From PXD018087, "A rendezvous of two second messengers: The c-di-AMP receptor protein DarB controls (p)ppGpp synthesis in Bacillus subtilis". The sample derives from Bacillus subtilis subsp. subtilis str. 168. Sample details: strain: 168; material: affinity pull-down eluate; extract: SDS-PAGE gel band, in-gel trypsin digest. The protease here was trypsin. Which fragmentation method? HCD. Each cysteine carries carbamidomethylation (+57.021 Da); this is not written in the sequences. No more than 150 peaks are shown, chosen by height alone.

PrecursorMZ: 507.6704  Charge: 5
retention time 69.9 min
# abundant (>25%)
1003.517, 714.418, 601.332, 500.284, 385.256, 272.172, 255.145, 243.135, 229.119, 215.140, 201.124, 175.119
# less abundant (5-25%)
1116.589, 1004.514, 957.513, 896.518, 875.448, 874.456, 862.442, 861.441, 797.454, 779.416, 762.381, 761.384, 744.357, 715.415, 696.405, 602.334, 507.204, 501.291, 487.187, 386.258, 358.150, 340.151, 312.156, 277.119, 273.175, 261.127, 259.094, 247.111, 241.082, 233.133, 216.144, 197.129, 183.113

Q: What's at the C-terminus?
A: R, that is, arginine.

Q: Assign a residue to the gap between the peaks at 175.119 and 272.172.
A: The two peaks differ by 97.053; this matches proline (P), residue mass 97.053.

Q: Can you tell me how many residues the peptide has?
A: Peptide length = 21 residues.

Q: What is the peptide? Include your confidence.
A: IEFEKLDQITVEEVM(+15.99)LTDIPR
Confidence: very strong

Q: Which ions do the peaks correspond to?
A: 175.119 is y1, 183.113 is int(TV-H2O), 201.124 is int(TV), 215.140 is a2, 216.144 is a2 iso1, 229.119 is int(LD), 233.133 is int(M(+15.99)L-CO), 241.082 is int(EE-H2O), 243.135 is b2, 247.111 is int(VM(+15.99)), 255.145 is y2-NH3, 259.094 is int(EE), 261.127 is int(M(+15.99)L), 272.172 is y2, 273.175 is y2 iso1, 277.119 is int(EF), 385.256 is y3, 386.258 is y3 iso1, 500.284 is y4, 501.291 is y4 iso1, 601.332 is y5, 602.334 is y5 iso1, 696.405 is y6-H2O, 714.418 is y6, 715.415 is y6 iso1, 797.454 is y7-CH4SO, 861.441 is y7, 862.442 is y7 iso1, 875.448 is b7, 896.518 is y8-CH4SO, 1003.517 is b8, 1004.514 is b8 iso1, 1116.589 is b9

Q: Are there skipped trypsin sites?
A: The enzyme failed to cut after K5, giving a count of 1.

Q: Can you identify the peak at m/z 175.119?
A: At m/z 175.119 the ion is y1, which denotes the last residue (R), charge 1+.

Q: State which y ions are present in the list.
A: y1, y2, y3, y4, y5, y6 and y7.